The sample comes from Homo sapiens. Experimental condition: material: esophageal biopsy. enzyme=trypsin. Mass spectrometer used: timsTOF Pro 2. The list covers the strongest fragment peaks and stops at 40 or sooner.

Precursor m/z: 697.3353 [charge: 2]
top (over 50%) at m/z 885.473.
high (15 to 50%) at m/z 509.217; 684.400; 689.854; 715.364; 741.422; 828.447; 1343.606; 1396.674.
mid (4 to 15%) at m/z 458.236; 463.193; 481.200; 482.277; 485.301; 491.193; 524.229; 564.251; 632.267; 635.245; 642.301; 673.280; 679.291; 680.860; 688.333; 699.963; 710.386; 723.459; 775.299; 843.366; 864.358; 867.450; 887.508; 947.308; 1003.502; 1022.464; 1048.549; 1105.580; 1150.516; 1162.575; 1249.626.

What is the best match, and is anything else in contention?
{"GSSGGYGSGGAALQPK": "very strong, 99%"}

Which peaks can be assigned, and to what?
{"885.473": "y10", "828.447": "y9", "741.422": "y8", "684.400": "y7", "688.333": "prec-H2O²⁺", "491.193": "b6-H2O", "1048.549": "y11", "1105.580": "y12", "635.245": "b8-H2O", "1150.516": "b14", "1022.464": "b13", "1162.575": "y13", "1249.626": "y14", "485.301": "y4"}

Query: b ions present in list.
b13 and b14.

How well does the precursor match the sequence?
The computed m/z is 697.3390; the error is therefore -5.2 ppm.